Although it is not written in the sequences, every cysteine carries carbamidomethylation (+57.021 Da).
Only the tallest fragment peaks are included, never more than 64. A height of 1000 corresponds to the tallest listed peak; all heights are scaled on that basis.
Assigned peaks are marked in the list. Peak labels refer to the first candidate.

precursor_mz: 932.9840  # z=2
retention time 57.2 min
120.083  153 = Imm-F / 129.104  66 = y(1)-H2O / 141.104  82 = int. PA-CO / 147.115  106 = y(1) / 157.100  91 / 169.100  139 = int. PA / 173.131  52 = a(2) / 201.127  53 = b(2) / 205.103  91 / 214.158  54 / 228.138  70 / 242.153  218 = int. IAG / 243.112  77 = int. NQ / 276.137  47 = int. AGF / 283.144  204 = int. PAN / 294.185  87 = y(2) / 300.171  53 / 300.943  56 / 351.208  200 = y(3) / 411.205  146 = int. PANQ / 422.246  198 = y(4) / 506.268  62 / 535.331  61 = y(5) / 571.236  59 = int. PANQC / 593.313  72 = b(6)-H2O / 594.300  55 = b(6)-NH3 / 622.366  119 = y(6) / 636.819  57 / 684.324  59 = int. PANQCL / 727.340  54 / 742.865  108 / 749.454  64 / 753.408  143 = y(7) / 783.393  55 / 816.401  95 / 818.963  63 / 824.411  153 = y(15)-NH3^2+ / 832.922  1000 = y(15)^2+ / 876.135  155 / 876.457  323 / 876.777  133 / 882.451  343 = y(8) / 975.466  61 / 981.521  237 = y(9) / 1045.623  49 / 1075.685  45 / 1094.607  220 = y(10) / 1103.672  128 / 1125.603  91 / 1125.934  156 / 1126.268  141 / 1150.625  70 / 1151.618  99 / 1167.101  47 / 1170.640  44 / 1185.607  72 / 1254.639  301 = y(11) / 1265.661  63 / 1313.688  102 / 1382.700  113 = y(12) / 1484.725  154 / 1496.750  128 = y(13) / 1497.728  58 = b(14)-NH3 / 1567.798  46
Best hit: LSPANQCLVEMSIAGFK
Est. probability: 99%
Modified residues: only the fixed ones
Molecular formula: C81H133N21O25S2
Precursor error: +16.7 ppm
Intensity explained: 63%
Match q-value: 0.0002
Species: Carnobacterium divergens
Precursor neutral mass: 1863.953 Da

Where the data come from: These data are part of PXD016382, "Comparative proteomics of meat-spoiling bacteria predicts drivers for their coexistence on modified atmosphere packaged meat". Conditions of this sample: material: bacterial cells; medium: meat simulation medium; time: exponential growth phase. Proteolysis: trypsin. Spectra were recorded on Q Exactive HF-X using HCD fragmentation.